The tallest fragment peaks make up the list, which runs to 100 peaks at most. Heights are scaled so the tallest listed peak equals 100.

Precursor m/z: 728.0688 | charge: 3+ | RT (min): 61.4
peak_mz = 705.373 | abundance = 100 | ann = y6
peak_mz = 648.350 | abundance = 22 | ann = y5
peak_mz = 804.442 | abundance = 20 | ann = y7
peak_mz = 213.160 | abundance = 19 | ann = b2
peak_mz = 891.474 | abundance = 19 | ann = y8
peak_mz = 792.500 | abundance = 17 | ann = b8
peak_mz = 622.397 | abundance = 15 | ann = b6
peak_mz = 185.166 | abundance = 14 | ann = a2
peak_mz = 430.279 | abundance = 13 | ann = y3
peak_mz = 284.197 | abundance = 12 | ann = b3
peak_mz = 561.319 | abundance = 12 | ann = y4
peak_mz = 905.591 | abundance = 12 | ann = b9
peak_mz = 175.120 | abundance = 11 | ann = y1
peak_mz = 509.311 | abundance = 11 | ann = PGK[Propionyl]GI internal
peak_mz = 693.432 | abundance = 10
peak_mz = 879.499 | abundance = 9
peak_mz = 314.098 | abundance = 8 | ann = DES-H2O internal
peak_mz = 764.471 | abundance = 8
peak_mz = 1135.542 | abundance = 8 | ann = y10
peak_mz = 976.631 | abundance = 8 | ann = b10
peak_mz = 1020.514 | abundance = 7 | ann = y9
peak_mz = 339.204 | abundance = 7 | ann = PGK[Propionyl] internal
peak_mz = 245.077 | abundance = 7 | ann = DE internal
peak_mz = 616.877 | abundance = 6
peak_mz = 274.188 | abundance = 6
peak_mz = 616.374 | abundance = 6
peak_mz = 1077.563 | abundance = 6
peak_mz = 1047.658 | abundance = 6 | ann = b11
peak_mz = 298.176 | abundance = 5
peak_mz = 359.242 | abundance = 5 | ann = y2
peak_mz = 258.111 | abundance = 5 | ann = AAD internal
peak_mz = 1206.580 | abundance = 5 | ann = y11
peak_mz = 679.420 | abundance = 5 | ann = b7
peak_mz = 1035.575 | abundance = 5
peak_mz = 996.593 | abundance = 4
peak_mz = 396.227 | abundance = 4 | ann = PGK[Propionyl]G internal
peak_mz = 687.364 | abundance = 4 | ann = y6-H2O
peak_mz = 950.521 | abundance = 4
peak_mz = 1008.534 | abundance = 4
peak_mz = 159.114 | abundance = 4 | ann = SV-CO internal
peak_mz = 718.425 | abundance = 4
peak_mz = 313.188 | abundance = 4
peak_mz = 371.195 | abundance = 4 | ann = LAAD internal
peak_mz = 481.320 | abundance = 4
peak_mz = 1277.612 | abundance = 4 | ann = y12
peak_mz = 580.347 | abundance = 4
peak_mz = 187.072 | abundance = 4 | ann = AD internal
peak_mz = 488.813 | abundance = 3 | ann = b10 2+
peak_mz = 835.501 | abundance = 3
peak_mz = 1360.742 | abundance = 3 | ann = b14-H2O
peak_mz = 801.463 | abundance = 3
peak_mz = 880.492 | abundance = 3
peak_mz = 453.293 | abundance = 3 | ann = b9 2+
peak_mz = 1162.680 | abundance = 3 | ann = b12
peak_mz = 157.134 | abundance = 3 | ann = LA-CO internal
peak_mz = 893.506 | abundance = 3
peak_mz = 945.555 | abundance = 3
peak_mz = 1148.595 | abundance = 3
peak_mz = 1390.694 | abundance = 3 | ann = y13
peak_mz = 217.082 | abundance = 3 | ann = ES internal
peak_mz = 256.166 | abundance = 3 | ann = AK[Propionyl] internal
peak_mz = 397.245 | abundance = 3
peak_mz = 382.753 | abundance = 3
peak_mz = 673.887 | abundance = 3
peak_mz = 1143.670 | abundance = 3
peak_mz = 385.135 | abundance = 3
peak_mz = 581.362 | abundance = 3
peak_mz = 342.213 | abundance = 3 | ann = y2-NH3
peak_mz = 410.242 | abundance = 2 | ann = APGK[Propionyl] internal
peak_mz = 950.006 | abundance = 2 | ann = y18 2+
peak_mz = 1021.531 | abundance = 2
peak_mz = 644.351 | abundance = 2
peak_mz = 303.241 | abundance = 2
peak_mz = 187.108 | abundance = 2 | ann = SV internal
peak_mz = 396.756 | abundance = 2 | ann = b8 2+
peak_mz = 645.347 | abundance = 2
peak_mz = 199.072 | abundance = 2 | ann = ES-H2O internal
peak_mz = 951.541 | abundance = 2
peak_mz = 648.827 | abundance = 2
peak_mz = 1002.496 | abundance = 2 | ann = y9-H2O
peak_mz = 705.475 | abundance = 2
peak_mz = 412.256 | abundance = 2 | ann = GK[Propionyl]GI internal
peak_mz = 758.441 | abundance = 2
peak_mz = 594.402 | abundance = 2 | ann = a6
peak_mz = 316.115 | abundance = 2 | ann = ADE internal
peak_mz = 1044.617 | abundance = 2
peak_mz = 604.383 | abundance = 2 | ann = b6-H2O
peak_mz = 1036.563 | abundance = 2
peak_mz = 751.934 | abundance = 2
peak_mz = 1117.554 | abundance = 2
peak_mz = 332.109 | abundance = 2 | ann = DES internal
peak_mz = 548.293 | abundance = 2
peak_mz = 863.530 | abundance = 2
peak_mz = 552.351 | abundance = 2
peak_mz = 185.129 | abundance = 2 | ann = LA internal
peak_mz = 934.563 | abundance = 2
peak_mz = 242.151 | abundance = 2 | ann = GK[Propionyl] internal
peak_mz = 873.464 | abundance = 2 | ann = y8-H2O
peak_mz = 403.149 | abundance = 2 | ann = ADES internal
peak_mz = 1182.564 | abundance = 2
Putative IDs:
#1 IVAPGK[Propionyl]GILAADESVGSMAK[Propionyl]R (prob. 90%)
Modified residues: propionylation on K6 and propionylation on K20
Formula: C95H164N26O30S
Theoretical neutral mass: 2181.1827 Da
Error: +0.8 ppm
Matched intensity: 74%
Cleavages seen: 17 of 20
Neutral mass: 2181.185 Da

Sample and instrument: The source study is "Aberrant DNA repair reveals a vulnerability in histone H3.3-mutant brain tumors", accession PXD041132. Sample origin: Homo sapiens. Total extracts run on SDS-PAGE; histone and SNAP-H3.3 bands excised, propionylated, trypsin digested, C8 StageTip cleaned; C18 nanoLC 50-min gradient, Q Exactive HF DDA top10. Digestion was done with trypsin. Which instrument and fragmentation? Q Exactive HF and HCD.